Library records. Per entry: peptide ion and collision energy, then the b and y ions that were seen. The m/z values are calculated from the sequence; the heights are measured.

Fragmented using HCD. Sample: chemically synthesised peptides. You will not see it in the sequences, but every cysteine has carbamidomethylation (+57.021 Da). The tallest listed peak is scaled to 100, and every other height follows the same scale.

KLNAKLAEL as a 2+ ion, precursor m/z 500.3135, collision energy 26
• 132.10 [26] y1
• 242.19 [24] b2
• 261.14 [17] y2
• 332.18 [10] y3
• 334.73 [1] b6^2+
• 356.23 [10] b3
• 370.24 [8] b7^2+
• 427.27 [32] b4
• 434.77 [100] b8^2+
• 436.27 [3] y8^2+
• 445.27 [4] y4
• 555.36 [21] b5
• 573.36 [14] y5
• 644.40 [14] y6
• 668.45 [18] b6
• 739.48 [31] b7
• 758.44 [69] y7
• 868.53 [15] b8
• 871.52 [51] y8

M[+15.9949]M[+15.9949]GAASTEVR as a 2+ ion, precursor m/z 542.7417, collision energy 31
• 175.12 [13] y1
• 274.19 [20] y2
• 295.08 [34] b2
• 352.10 [9] b3
• 403.23 [5] y3
• 423.14 [14] b4
• 469.22 [7] y9^2+
• 494.17 [4] b5
• 504.28 [14] y4
• 591.31 [50] y5
• 662.35 [48] y6
• 733.38 [23] y7
• 790.41 [100] y8
• 937.44 [9] y9

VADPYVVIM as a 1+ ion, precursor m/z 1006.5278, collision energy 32
• 171.11 [2] b2
• 263.14 [13] y2
• 286.14 [19] b3
• 362.21 [6] y3
• 383.19 [12] b4
• 546.26 [67] b5
• 645.32 [100] b6
• 721.40 [2] y6
• 744.39 [31] b7
• 857.48 [3] b8